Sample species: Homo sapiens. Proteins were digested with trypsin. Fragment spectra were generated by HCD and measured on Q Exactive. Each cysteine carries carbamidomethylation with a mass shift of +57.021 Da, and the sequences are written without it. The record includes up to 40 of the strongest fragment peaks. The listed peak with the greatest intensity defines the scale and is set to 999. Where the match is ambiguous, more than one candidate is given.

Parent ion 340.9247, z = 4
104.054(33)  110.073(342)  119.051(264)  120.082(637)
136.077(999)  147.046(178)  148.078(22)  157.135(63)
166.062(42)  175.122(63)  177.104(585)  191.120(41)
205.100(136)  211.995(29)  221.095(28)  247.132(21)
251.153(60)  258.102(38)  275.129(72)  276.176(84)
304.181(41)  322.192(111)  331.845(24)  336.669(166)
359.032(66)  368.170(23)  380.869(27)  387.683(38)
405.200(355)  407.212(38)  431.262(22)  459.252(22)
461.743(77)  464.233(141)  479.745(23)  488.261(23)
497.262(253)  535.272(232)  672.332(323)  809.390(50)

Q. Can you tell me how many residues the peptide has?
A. Number of residues: 12.

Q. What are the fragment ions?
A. 175.12 (y(1) +R), 407.21 (y(3) +MT), 464.23 (y(4) +G), 535.27 (y(5) +A), 672.33 (y(6) +H), 336.67 (y(6)²⁺), 809.39 (y(7) +H), 405.20 (y(7)²⁺), 461.74 (y(8)²⁺ +I), 497.26 (y(9)²⁺ +A), 331.85 (y(9)³⁺), 380.87 (y(10)³⁺ +F), 221.10 (b(2) +YG), 488.26 (y(9)-H2O²⁺), 177.10 (int. GF-CO), 205.10 (int. GF), 247.13 (int. HH-CO), 251.15 (int. IH), 275.13 (int. HH), 322.19 (int. AIH), 459.25 (int. AIHH), 104.05 (imm. M), 110.07 (imm. H), 120.08 (imm. F), 136.08 (imm. Y)

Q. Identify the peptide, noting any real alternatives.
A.
#1 YGFAIHHAGMTR	0.99